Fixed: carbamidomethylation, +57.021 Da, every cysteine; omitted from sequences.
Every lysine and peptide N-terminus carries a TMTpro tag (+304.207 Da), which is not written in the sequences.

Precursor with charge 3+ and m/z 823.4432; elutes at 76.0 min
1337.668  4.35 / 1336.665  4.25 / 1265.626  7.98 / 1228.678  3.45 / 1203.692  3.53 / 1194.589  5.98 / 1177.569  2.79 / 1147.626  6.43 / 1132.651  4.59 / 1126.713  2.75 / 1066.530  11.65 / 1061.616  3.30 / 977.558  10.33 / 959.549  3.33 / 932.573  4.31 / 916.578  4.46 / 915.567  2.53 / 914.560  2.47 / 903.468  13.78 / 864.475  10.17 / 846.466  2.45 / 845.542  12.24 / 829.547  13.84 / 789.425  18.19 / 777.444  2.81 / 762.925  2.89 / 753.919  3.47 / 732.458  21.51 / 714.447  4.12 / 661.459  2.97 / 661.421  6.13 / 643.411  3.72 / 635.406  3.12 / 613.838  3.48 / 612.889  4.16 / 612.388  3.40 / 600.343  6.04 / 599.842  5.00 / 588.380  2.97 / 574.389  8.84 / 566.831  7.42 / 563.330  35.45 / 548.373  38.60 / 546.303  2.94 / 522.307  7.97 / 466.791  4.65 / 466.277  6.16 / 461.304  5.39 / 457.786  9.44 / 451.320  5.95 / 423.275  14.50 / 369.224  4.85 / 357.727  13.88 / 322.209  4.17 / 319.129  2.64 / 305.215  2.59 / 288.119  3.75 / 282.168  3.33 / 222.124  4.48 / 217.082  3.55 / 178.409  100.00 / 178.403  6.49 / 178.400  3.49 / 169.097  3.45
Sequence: GVISAISEAAAQYNPEPPPPR
How sure: very strong
Backbone bonds with an ion: 16 of 20
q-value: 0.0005
From protein: Calpain small subunit 1 (CAPNS1, P04632)
Location: 64-84
Protein's organism: Homo sapiens
Neutral mass: 2467.308 Da
Cleavage: one end was not made by the enzyme
Assignments:
369.224  y3
466.277  y4
563.330  y5
282.168  y5^2
789.425  y7
903.468  y8
1066.530  y9
1194.589  y10
1265.626  y11
1336.665  y12
461.304  b2
574.389  b3
661.421  b4
732.458  b5
845.542  b6
932.573  b7
1061.616  b8
1132.651  b9
1203.692  b10
546.303  y5-17
1177.569  y10-17
643.411  b4-18
714.447  b5-18
914.560  b7-18
288.119  internal-SEA
305.215  whole tag
915.567  b7-18 13C
1337.668  y12 13C

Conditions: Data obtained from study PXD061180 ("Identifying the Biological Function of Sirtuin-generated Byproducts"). The specimen is from Homo sapiens. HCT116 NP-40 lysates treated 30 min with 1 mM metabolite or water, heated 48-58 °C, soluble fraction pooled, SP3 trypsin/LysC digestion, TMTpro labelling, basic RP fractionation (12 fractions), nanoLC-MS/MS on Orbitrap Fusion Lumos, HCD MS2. The sample: strain: HCT116; material: cell lysate; extract: soluble fraction after 48-58 °C heat gradient; multiplexed treatments: water control, O-acetyl-ADP-ribose, ADP-ribose, nicotinamide, NAD, AMP (1 mM each). The digest was prepared with trypsin. How were the spectra acquired? On Orbitrap Fusion Lumos, using HCD.